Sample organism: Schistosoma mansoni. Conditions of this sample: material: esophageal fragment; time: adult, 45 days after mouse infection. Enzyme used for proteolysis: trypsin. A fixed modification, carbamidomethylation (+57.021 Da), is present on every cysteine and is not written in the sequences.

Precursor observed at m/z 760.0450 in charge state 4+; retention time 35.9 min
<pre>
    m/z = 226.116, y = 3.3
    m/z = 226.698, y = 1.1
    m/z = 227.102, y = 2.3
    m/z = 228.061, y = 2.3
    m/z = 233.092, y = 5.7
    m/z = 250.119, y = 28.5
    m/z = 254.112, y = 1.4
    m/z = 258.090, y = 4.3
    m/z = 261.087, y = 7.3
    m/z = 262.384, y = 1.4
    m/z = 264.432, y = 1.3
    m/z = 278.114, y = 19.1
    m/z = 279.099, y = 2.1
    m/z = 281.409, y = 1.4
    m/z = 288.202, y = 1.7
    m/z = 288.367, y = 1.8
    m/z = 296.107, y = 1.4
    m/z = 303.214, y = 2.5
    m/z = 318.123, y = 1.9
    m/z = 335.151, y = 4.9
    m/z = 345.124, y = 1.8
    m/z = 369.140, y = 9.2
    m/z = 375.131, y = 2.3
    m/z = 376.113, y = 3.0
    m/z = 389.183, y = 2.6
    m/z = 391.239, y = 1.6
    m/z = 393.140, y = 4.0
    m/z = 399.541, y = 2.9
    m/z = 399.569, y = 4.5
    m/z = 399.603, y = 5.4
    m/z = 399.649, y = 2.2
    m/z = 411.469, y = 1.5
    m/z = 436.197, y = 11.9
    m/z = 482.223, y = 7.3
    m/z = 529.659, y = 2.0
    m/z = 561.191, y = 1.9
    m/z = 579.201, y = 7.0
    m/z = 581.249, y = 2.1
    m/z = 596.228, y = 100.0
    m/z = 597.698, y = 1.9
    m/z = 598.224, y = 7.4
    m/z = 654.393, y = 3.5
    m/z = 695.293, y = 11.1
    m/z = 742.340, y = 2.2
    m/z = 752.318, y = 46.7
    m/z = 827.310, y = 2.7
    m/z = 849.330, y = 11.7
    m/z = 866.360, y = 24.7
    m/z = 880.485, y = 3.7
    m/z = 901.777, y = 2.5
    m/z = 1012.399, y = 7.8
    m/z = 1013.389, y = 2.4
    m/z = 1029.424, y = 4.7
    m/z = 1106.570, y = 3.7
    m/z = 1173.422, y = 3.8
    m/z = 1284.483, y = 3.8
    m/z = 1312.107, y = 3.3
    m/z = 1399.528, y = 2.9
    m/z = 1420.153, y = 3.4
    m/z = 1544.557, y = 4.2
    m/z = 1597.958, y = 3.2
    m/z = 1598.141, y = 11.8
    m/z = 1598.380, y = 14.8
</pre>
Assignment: NYDPCSHVQCHYDATCYNGVCTCR (prob. 0.90)
Modifications: only the fixed ones
Monoisotopic mass: 3036.1466 Da
Error: +1.4 ppm
Matched intensity: 68%
Order not fixed by the main ion series: N1-Y2, P4-C16, C23-R24
Fragment assignments: 335.151 y2+; 436.197 y3+; 596.228 y4+; 695.293 y5+; 752.318 y6+; 866.360 y7+; 1029.424 y8+; 278.114 b2+; 393.140 b3+; 318.123 y2-NH3+; 579.201 y4-NH3+; 849.330 y7-NH3+; 1012.399 y8-NH3+; 261.087 b2-NH3+; 375.131 b3-H2O+; 376.113 b3-NH3+; 1544.557 b12-NH3+; 250.119 a2+; 258.090 int. PC; 279.099 int. YD; 345.124 int. PCS; 581.249 int. PCSHV